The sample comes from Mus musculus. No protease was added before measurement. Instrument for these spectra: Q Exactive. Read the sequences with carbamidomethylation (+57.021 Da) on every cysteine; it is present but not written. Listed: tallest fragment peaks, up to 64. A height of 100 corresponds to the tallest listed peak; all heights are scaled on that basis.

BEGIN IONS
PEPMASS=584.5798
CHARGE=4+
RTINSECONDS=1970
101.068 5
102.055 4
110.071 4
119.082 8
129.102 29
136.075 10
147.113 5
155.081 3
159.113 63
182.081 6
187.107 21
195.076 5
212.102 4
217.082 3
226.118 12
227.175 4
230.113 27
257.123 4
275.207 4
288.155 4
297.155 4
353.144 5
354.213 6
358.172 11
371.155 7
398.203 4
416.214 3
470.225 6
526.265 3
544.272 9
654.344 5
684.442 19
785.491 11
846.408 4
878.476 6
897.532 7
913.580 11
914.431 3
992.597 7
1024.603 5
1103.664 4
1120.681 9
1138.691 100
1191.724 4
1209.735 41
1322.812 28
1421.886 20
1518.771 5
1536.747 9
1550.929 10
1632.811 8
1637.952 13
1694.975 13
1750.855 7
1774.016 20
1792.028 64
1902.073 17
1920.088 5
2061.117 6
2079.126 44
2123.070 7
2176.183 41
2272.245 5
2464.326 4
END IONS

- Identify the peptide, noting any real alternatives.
  1) SVTQQPGSEVIAPQKTPAQLKK, probability 0.99

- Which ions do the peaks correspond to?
  102.055: E immonium, 129.102: y1-H2O, 147.113: y1, 155.081: int(PG), 159.113: a2, 187.107: b2, 212.102: int(TQ-H2O), 217.082: int(SE), 226.118: int(QP), 230.113: int(TQ), 257.123: int(QQ), 275.207: y2, 288.155: b3, 297.155: int(APQ), 354.213: int(PQK), 358.172: int(TQQ), 371.155: int(PGSE), 398.203: b4-H2O, 416.214: b4, 470.225: int(PGSEV), 526.265: b5-H2O, 544.272: b5, 684.442: y6, 785.491: y7, 913.580: y8, 1024.603: y9-NH3, 1120.681: y10-H2O, 1138.691: y10, 1191.724: y11-H2O, 1209.735: y11, 1322.812: y12, 1421.886: y13, 1550.929: y14, 1637.952: y15, 1694.975: y16, 1774.016: y17-H2O, 1792.028: y17, 1902.073: y18-H2O, 1920.088: y18